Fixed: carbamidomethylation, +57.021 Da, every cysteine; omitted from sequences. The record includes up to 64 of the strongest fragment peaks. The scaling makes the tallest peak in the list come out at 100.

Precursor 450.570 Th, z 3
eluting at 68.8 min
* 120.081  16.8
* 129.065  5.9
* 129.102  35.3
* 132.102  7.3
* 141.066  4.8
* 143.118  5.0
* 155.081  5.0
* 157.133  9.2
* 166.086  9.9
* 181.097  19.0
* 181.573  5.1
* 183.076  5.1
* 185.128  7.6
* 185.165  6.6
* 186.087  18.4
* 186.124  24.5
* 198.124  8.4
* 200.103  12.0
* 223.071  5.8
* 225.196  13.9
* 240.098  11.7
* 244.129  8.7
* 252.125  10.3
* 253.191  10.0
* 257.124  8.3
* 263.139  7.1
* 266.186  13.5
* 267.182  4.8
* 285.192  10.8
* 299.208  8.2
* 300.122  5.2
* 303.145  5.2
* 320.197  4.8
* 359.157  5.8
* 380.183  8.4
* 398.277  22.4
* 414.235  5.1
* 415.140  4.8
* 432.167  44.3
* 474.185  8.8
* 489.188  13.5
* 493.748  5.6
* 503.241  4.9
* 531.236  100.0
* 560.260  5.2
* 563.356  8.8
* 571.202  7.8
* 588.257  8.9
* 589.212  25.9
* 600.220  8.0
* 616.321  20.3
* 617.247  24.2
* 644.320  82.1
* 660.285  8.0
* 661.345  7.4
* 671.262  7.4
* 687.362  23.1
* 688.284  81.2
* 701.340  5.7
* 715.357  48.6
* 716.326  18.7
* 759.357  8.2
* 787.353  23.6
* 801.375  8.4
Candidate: KDDDDVVIGKVF
Posterior probability: 99%
Lower-ranked matches: -
Modified residues: none
Theoretical neutral mass: 1348.6874 Da
Protein match: Actin-related protein 2/3 complex subunit 2 (ARPC2, O15144)
Location: 170-181
Residues the ladder does not order: K1-D2, I8-V11
Matched peaks:
* 120.081  16.8 "imm. F"
* 129.065  5.9 "none"
* 129.102  35.3 "none"
* 132.102  7.3 "none"
* 141.066  4.8 "none"
* 143.118  5.0 "none"
* 155.081  5.0 "none"
* 157.133  9.2 "none"
* 166.086  9.9 "y1"
* 181.097  19.0 "none"
* 181.573  5.1 "none"
* 183.076  5.1 "none"
* 185.128  7.6 "none"
* 185.165  6.6 "none"
* 186.087  18.4 "none"
* 186.124  24.5 "none"
* 198.124  8.4 "none"
* 200.103  12.0 "none"
* 223.071  5.8 "none"
* 225.196  13.9 "none"
* 240.098  11.7 "none"
* 244.129  8.7 "b2"
* 252.125  10.3 "none"
* 253.191  10.0 "none"
* 257.124  8.3 "none"
* 263.139  7.1 "none"
* 266.186  13.5 "none"
* 267.182  4.8 "none"
* 285.192  10.8 "int GKV"
* 299.208  8.2 "int IGK"
* 300.122  5.2 "none"
* 303.145  5.2 "none"
* 320.197  4.8 "none"
* 359.157  5.8 "b3"
* 380.183  8.4 "none"
* 398.277  22.4 "int VIGK"
* 414.235  5.1 "none"
* 415.140  4.8 "none"
* 432.167  44.3 "none"
* 474.185  8.8 "b4"
* 489.188  13.5 "none"
* 493.748  5.6 "none"
* 503.241  4.9 "none"
* 531.236  100.0 "none"
* 560.260  5.2 "none"
* 563.356  8.8 "y5"
* 571.202  7.8 "b5-H2O"
* 588.257  8.9 "none"
* 589.212  25.9 "b5"
* 600.220  8.0 "none"
* 616.321  20.3 "none"
* 617.247  24.2 "none"
* 644.320  82.1 "none"
* 660.285  8.0 "a6"
* 661.345  7.4 "none"
* 671.262  7.4 "none"
* 687.362  23.1 "none"
* 688.284  81.2 "b6"
* 701.340  5.7 "none"
* 715.357  48.6 "none"
* 716.326  18.7 "none"
* 759.357  8.2 "a7"
* 787.353  23.6 "b7"
* 801.375  8.4 "none"

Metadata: The biological source of the sample is Homo sapiens. Sarkosyl-insoluble, pronase-treated TDP-43 filaments dissolved in HFIP, reduced, alkylated, chymotrypsin-digested, STAGE-tip fractionated; nanoLC C18 (HSS T3) on Orbitrap Eclipse, DDA HCD MS2. Proteolysis: chymotrypsin. MS2 spectra: HCD, acquired on Orbitrap Eclipse.